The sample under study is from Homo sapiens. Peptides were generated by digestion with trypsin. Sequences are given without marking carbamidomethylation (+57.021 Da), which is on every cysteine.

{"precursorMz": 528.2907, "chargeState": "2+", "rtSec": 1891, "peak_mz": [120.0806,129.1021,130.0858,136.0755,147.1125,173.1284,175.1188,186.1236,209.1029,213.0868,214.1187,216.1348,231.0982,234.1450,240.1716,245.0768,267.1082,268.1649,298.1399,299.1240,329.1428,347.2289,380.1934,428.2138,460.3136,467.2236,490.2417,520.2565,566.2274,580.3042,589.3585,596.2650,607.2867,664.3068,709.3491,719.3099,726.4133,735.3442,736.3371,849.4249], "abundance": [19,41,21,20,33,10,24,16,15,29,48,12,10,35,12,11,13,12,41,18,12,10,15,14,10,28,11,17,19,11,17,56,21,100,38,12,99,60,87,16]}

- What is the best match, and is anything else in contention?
  HEESILLSK
Match confidence: 99%

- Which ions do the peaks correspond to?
  147.1125  y1
234.1450  y2
347.2289  y3
460.3136  y4
267.1082  b2
596.2650  b5
709.3491  b6
129.1021  y1-H2O
130.0858  y1-NH3
216.1348  y2-H2O

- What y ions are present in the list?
  y1, y2, y3 and y4.